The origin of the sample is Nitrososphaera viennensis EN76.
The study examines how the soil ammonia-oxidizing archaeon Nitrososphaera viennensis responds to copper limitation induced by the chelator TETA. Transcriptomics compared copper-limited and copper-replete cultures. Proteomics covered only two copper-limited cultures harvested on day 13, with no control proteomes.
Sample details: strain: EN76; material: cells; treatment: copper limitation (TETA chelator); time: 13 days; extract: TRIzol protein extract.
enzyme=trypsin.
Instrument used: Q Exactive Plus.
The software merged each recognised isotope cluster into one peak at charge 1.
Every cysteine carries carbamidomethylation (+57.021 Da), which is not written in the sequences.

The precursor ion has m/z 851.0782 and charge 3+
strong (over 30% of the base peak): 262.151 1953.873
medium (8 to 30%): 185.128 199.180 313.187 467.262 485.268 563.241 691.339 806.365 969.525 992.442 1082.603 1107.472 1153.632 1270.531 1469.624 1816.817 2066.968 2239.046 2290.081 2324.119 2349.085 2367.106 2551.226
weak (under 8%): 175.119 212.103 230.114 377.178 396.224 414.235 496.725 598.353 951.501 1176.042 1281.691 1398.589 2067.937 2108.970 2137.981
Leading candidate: AIQTALHSFIAQYDWDKGEDSR
Certainty: 0.99
Alternative assignments: none in contention
Mods: none
Formula: C113H167N31O37
Monoisotopic mass: 2550.2139 Da
Precursor mass error: -0.4 ppm
Matched intensity: 93%
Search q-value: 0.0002
Species: Nitrososphaera viennensis
Neutral mass: 2550.213 Da
Order not fixed by the main ion series: A1-I2, S8-F9, G18-E19
What each peak is:
175.119	y1
185.128	b2
212.103	int. QT-18
230.114	int. QT
262.151	y2
313.187	b3
377.178	y3
396.224	b4-18
414.235	b4
467.262	b5-18
485.268	b5
496.725	y8^2
563.241	y5
598.353	b6
691.339	y6
806.365	y7
951.501	b9-18
969.525	b9
992.442	y8
1082.603	b10
1107.472	y9
1153.632	b11
1270.531	y10
1281.691	b12
1398.589	y11
1469.624	y12
1816.817	y15
1953.873	y16
2066.968	y17
2137.981	y18
2239.046	y19
2290.081	b20
2349.085	y20-18
2367.106	y20
2551.226	precursor